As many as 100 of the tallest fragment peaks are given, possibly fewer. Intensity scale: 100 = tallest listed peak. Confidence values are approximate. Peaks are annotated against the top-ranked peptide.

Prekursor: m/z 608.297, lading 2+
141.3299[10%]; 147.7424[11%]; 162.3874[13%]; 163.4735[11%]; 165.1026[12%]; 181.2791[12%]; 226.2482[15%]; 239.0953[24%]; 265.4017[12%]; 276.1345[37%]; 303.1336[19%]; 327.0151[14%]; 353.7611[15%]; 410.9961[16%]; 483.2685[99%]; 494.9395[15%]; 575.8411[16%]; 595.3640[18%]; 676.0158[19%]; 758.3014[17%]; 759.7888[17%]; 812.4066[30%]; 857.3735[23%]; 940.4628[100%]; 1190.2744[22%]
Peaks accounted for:
ion	m/z
y4	483.2685
y7	812.4066
y8	940.4628
b2	276.1345
Proposed peptide: FQQQSNPPNR
Assignment confidence: 0.90
Runners-up: none close
Molecular formula: C51H78N18O17; Calculated mass: 1214.5792 Da; Intensity explained: 45%; Bonds covered: 3 of 9; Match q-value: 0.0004; Observed mass: 1214.579 Da; Residues the ladder does not order: F1-Q2, Q4-N6, P7-R10

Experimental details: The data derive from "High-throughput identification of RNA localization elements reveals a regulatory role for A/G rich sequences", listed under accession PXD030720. Taxon: Mus musculus. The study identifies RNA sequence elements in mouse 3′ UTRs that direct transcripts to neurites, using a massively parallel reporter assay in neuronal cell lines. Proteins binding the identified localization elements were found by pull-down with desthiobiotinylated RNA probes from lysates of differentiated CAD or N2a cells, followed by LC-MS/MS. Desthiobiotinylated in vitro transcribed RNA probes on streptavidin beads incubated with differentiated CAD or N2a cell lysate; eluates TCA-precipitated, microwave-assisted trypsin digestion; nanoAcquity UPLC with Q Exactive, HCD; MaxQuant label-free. Proteolytic enzyme: trypsin. Acquisition instrument: Q Exactive HF. Charge deconvolution was applied to those fragments whose charge was readable.